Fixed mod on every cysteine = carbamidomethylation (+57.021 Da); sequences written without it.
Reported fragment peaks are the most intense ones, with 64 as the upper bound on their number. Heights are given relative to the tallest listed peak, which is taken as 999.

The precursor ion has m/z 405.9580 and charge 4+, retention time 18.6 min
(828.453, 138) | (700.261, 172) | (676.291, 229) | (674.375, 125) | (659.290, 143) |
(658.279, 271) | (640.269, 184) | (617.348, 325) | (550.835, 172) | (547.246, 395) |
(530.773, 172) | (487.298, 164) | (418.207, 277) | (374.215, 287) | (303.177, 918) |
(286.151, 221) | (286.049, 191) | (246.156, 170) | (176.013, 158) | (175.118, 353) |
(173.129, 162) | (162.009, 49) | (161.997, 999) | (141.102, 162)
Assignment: RFK[GG]QATVEEDQR
Assignment confidence: 0.99
Modified residues: a diglycine remnant of ubiquitin on K3
Molecular formula: C67H109N23O24
Calculated mass: 1619.8016 Da
Precursor error: +0.8 ppm
Matched intensity: 45%
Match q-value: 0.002
Species: Mus musculus
Observed mass: 1619.803 Da
Order not fixed by the main ion series: R1-Q4, A5-V7
What each peak is:
y1	175.118
y2-NH3	286.151
y2	303.177
y3	418.207
y4	547.246
y5-H2O	658.279
b4	674.375
y5	676.291
b6-H2O	828.453

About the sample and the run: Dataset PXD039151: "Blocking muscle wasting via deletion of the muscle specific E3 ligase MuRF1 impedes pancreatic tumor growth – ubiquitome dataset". This sample is of Mus musculus origin. Recorded for this sample: material: tibialis anterior muscle (pooled); extract: diGly (K-ε-GG) ubiquitin remnant peptide enrichment. Proteins were subjected to digestion with trypsin. Spectra were recorded on Orbitrap Fusion Lumos using HCD fragmentation.